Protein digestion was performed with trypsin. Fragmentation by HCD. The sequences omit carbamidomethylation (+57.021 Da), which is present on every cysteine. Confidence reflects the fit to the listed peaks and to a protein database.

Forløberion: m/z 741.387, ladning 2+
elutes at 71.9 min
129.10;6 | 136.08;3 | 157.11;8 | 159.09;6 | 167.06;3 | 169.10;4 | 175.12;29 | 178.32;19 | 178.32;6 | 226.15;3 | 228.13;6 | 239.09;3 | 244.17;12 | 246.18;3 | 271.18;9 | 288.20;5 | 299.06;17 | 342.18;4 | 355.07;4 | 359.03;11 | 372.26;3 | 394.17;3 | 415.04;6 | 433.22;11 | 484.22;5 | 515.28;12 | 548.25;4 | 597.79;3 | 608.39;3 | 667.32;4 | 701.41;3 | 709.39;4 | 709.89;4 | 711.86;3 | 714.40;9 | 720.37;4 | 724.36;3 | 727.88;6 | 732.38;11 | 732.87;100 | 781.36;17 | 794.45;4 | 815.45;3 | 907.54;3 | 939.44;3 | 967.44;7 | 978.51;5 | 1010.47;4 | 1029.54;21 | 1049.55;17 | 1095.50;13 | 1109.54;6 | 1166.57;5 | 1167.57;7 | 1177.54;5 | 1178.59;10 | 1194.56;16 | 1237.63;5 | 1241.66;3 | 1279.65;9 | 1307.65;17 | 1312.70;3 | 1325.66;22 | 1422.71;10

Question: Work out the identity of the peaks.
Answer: {"y1": 175.12, "y2": 288.20, "y5": 701.41, "y6": 815.45, "y7": 978.51, "y8": 1049.55, "y9": 1178.59, "y10": 1325.66, "b3": 433.22, "b5": 667.32, "b6": 781.36, "b7": 967.44, "b7++": 484.22, "b8": 1095.50, "b8++": 548.25, "b9": 1194.56, "b9++": 597.79, "b10": 1307.65, "y1-H2O": 157.11, "y2-NH3": 271.18, "b9-NH3": 1177.54, "a7": 939.44, "a9": 1166.57, "a10": 1279.65, "p-H2O++": 732.38, "p-NH3++": 732.87, "internal QV": 228.13, "imm Y": 136.08, "imm W": 159.09, "a9 13C": 1167.57}

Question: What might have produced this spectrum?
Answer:
  RFEAYNWQVIR (confidence 99%)

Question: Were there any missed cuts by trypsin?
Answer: 1 skipped, after R1.

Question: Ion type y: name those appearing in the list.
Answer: y1, y2, y5, y6, y7, y8, y9 and y10.

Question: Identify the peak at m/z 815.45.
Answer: The peak at m/z 815.45 is assigned to y6, which represents the last 6 residues (NWQVIR), charge 1+.

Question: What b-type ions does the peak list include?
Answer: b3, b5, b6, b7, b8, b9 and b10.